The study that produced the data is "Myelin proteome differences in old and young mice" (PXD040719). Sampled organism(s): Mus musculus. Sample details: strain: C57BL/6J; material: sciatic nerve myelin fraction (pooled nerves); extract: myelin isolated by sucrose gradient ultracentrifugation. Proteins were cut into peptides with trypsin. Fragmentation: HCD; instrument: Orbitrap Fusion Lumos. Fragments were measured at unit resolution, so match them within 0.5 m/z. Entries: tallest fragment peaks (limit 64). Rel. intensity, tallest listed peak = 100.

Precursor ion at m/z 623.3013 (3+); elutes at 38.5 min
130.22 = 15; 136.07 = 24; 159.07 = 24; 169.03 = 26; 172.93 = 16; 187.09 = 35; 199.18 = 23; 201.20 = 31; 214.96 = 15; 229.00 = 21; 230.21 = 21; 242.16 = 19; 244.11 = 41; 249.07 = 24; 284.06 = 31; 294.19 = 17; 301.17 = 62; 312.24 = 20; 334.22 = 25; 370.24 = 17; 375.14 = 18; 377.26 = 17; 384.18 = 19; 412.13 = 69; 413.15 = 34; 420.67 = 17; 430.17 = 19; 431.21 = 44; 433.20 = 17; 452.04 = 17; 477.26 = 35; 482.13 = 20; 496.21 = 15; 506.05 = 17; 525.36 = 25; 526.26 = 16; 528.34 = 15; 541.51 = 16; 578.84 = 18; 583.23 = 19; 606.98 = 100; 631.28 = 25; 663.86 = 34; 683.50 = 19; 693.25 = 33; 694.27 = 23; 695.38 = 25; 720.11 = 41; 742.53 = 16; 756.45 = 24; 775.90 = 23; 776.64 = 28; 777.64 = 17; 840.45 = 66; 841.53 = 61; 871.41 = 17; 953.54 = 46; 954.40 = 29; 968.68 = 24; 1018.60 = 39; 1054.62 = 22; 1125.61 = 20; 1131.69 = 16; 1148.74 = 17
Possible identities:
1) EGDQLLSATIFFDHM[Oxidation]K, 0.99
Chemical formula: C83H126N20O27S; Share of listed intensity explained: 39%; Backbone bonds with an ion: 10 of 15; Protein match: AHNAK nucleoprotein 2 (Ahnak2, A0A7N9VR94); Residues: 151-166; Neutral mass: 1866.882 Da; Order not fixed by the main ion series: E1-G2, D3-Q4, F12-D13, M15-K16
Annotated peaks:
130.22 = 15 ?; 136.07 = 24 ?; 159.07 = 24 a2; 169.03 = 26 b2-H2O; 172.93 = 16 ?; 187.09 = 35 b2; 199.18 = 23 ?; 201.20 = 31 ?; 214.96 = 15 ?; 229.00 = 21 ?; 230.21 = 21 ?; 242.16 = 19 ?; 244.11 = 41 ?; 249.07 = 24 ?; 284.06 = 31 b3-H2O; 294.19 = 17 y2; 301.17 = 62 ?; 312.24 = 20 ?; 334.22 = 25 ?; 370.24 = 17 ?; 375.14 = 18 ?; 377.26 = 17 ?; 384.18 = 19 ?; 412.13 = 69 b4-H2O; 413.15 = 34 ?; 420.67 = 17 y6²⁺; 430.17 = 19 b4; 431.21 = 44 y3; 433.20 = 17 ?; 452.04 = 17 ?; 477.26 = 35 y7²⁺; 482.13 = 20 ?; 496.21 = 15 ?; 506.05 = 17 ?; 525.36 = 25 ?; 526.26 = 16 ?; 528.34 = 15 ?; 541.51 = 16 ?; 578.84 = 18 ?; 583.23 = 19 ?; 606.98 = 100 y10²⁺; 631.28 = 25 ?; 663.86 = 34 ?; 683.50 = 19 ?; 693.25 = 33 y5; 694.27 = 23 ?; 695.38 = 25 ?; 720.11 = 41 y12²⁺; 742.53 = 16 ?; 756.45 = 24 ?; 775.90 = 23 ?; 776.64 = 28 ?; 777.64 = 17 ?; 840.45 = 66 y6; 841.53 = 61 ?; 871.41 = 17 ?; 953.54 = 46 y7; 954.40 = 29 y7 iso1; 968.68 = 24 ?; 1018.60 = 39 ?; 1054.62 = 22 y8; 1125.61 = 20 y9; 1131.69 = 16 ?; 1148.74 = 17 ?